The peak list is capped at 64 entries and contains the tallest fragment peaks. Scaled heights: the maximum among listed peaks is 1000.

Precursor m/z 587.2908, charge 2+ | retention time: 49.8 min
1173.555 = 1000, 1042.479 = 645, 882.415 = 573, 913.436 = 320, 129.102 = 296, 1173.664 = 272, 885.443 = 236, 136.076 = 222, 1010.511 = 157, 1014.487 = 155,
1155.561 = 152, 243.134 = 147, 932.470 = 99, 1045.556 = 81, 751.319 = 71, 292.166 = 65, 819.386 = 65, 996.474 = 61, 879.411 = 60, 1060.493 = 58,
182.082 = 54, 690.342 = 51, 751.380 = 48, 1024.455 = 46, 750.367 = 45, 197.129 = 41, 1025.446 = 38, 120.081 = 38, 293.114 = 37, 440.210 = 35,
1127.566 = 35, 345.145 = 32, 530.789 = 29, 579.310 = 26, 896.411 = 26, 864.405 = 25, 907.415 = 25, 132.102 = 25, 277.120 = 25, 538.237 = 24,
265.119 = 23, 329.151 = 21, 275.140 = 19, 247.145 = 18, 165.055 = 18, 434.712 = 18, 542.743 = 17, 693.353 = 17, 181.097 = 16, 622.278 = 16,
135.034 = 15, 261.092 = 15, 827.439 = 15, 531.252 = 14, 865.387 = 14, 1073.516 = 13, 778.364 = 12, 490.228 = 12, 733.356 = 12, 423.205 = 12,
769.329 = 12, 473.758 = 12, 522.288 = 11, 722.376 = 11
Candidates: {"YKMRNGYEL": "very high, 99%"}
PTMs: none
Theoretical neutral mass: 1172.5648 Da
Precursor mass error: +1.9 ppm
Explained intensity: 50%
Cleavages seen: 8 of 8
From protein: Proteasome subunit beta type-2 (PSMB2, P49721)
Location: 67-75
Organism: Homo sapiens
Measured neutral mass: 1172.567 Da
Stretches of unproven order: none
Identified fragments:
- 1042.479: b8
- 882.415: y7
- 913.436: b7
- 885.443: a7
- 136.076: Imm-Y
- 1010.511: y8
- 1014.487: a8
- 243.134: y2-H2O
- 292.166: b2
- 751.380: y6
- 750.367: b6
- 1025.446: b8-NH3
- 293.114: internal-YE
- 579.310: b4
- 896.411: b7-NH3
- 864.405: y7-H2O
- 132.102: y1
- 265.119: internal-YE-CO
- 275.140: b2-NH3
- 693.353: b5
- 865.387: y7-NH3
- 423.205: b3
- 722.376: a6

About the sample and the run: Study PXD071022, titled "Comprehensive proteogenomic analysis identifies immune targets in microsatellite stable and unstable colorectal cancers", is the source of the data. Species of origin: Homo sapiens. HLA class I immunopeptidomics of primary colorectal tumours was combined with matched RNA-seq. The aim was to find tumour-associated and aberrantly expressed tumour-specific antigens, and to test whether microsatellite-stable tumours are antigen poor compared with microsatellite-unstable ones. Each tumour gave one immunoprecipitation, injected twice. Recorded for this sample: material: primary tumor tissue (colon); clinical group: colorectal adenocarcinoma; extract: HLA class I peptides (W6/32 immunoprecipitation). Protease digestion: not performed. The measurements were made on Orbitrap Ascend.